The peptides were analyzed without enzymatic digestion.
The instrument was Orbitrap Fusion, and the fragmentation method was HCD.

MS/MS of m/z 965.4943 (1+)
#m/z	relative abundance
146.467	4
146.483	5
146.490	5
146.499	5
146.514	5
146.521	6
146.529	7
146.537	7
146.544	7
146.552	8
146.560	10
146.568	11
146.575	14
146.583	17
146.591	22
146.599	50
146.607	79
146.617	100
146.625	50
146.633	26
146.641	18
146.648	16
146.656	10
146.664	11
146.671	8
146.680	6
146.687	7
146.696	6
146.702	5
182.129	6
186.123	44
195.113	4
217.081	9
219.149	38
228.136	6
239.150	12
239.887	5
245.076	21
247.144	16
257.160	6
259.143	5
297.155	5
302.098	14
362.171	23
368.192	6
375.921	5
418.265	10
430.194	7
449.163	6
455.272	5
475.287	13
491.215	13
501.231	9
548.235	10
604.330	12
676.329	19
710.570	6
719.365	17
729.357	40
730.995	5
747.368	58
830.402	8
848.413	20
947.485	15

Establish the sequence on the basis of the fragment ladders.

The uncharged mass of the precursor at m/z 965.4943 (1+) is 964.487 Da.

The y ions, taken from the C-terminus, build up from water plus a proton (19.018):
y? 418.265: +399.247 = a gap of unknown composition
y? 475.287: +57.022 = G
y? 604.330: +129.043 = E
Step from the last y ion to MH+: 361.16 = a gap of unknown composition

b ions, from the N-terminus, starting at a proton (1.007):
b2 247.144: +246.137 = possibly F + V (order not shown)
b3 362.171: +115.027 = D
b4 491.215: +129.044 = E
b5 548.235: +57.020 = G
b6 676.329: +128.094 = K
b7 747.368: +71.039 = A
b8 848.413: +101.045 = T
The last b ion falls 99.07 short of MH+ minus water, which corresponds to V

From these steps alone: <246.137>DEGKATV.

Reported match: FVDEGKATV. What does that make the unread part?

246.137 = FV (calculated 246.137)
Peptide mass: 964.487 Da (calculated).

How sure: 99%
What each peak is: 219.149 a2 | 247.144 b2 | 257.160 internal GKA | 302.098 internal DEG | 362.171 b3 | 418.265 y4 | 430.194 internal DEGK | 475.287 y5 | 491.215 b4 | 548.235 b5 | 604.330 y6 | 676.329 b6 | 729.357 b7-H2O | 747.368 b7 | 830.402 b8-H2O | 848.413 b8 | 947.485 precursor-H2O